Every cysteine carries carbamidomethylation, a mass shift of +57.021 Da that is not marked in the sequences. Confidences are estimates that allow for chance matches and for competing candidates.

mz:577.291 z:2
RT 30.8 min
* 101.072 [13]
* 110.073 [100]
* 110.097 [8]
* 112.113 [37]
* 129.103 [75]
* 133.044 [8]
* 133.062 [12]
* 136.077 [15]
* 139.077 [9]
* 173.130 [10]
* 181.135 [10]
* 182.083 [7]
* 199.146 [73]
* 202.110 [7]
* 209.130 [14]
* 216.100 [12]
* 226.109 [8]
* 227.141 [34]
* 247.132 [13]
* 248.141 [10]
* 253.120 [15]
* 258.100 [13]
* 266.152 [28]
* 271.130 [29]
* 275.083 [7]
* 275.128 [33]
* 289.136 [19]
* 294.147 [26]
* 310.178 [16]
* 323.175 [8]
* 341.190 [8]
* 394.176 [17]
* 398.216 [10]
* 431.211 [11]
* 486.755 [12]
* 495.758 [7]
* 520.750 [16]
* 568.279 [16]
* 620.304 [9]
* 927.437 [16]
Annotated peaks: {"182.08": "y1", "310.18": "y2", "927.44": "y7", "227.14": "b2", "486.76": "b8++", "209.13": "b2-H2O", "323.18": "b3-H2O", "112.11": "a1", "199.15": "a2", "133.04": "imm. C(cam)", "136.08": "imm. Y"}
What it could be:
  (+26.02)-LSNTNCKKY	0.30
Neutral mass: 1152.567 Da

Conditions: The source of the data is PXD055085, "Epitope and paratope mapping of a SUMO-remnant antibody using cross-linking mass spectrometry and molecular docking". Source species: Oryctolagus sp. 'Rabbit_OD'. Recorded for this sample: material: purified SUMO-remnant antibody; treatment: cross-linked with NQTGG peptide (DSS). Digestion: chymotrypsin.